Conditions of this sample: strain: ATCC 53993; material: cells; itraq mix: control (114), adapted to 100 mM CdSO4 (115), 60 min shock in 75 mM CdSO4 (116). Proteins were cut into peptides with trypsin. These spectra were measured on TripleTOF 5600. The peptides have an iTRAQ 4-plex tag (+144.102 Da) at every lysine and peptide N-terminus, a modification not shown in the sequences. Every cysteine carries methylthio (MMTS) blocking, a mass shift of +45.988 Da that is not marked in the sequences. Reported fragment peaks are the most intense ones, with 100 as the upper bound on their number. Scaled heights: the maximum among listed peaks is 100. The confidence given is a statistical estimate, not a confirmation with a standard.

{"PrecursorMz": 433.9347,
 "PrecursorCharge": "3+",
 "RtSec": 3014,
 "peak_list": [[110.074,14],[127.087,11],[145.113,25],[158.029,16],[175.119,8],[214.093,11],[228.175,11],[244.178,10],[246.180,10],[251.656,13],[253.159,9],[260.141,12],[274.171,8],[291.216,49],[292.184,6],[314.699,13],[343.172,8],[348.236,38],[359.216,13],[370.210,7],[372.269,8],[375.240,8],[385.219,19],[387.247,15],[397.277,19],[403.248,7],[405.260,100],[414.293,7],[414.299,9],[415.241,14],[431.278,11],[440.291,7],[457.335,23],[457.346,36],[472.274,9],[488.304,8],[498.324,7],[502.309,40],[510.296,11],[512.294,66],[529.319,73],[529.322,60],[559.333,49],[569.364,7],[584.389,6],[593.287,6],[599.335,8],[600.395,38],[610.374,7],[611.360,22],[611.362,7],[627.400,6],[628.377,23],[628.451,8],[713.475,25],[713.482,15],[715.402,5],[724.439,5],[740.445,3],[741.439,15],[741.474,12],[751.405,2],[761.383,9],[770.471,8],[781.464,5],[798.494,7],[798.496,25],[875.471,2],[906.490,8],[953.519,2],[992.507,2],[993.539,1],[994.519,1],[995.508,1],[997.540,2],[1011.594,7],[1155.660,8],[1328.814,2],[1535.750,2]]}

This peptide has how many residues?
Peptide length = 10 residues.

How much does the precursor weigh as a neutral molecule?
1298.782 Da, calculated as (m/z − 1.00728) × 3.

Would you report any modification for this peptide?
Modifications to report: none.

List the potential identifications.
1) IRDVIGPGGK | firm, 99%

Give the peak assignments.
251.656	y4^2+
291.216	y1
314.699	b4^2+
348.236	y2
387.247	y3-H2O
405.260	y3
414.293	b2
502.309	y4
512.294	b3-NH3
529.322	b3
559.333	y5
610.374	b4-H2O
611.362	b4-NH3
713.482	a5
724.439	b5-NH3
741.474	b5
781.464	b6-NH3
798.496	b6

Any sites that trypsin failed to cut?
No cut occurred after R2, so the count is 1.

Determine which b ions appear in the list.
b2, b3, b4, b5 and b6.